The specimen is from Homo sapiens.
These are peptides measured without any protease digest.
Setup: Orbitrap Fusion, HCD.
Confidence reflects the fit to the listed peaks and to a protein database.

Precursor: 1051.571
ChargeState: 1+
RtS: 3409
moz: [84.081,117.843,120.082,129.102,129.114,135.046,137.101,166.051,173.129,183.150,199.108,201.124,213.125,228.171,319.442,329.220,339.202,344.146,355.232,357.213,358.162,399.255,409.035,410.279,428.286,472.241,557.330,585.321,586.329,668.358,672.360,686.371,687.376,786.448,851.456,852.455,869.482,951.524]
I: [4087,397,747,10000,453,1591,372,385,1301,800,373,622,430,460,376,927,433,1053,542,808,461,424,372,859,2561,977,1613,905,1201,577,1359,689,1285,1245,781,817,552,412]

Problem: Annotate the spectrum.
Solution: y7 = 851.456, b2 = 201.124, b3 = 329.220, b4 = 428.286, b5 = 557.330, b6 = 672.360, b4-H2O = 410.279, a2 = 173.129, int(KVE-H2O) = 339.202, int(VED) = 344.146, int(KVE) = 357.213, int(EDL) = 358.162, int(KVED) = 472.241, imm. K-NH3 = 84.081, imm. F = 120.082, y7 iso1 = 852.455

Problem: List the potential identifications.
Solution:
1. TVKVEDLTF, probability 98%

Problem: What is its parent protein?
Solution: Protein arginine N-methyltransferase 1 (PRMT1, Q99873), residues 259 to 267.